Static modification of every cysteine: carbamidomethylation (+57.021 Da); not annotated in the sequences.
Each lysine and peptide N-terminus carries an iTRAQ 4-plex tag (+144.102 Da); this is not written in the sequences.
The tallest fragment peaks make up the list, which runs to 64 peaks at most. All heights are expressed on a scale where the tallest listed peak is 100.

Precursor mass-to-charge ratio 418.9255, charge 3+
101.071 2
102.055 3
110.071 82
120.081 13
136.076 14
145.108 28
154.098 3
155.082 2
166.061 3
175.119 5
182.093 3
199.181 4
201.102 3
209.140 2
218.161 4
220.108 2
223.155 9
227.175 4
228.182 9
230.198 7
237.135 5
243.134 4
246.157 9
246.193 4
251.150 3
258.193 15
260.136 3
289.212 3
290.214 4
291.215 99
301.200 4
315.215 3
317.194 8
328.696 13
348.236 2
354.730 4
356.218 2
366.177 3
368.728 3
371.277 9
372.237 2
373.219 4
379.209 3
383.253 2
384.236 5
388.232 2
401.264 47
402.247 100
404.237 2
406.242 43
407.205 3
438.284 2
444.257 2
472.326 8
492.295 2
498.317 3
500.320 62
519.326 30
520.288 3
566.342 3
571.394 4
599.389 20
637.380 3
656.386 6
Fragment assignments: 291.215: y1 +K; 406.242: y2 +D; 519.326: y3 +I; 656.386: y4 +H; 328.696: y4++; 258.193: b1 +I; 371.277: b2 +L; 500.320: b3 +E; 599.389: b4 +V; 368.728: b5++ +H; 388.232: y2-H2O; 230.198: a1; 472.326: a3; 571.394: a4; 209.140: VH-CO internal; 223.155: HI-CO internal; 237.135: VH internal; 243.134: LE internal; 251.150: HI internal; 366.177: EVH internal; 102.055: Imm-E; 110.071: Imm-H; 145.108: whole tag
Leading candidate: ILEVHIDK
Match probability: 99%
Elemental formula: C52[13C]6H99N13[15N]2O15
Theoretical neutral mass: 1253.7587 Da
Error: -3.2 ppm
Bond coverage: 7 of 7
Observed mass: 1253.755 Da

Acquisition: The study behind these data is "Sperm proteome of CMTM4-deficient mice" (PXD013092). This one is from Mus musculus. Sample conditions: material: sperm; itraq mix: Cmtm4 knockout and wild type. For digestion, trypsin was used. Instrument used: Q Exactive.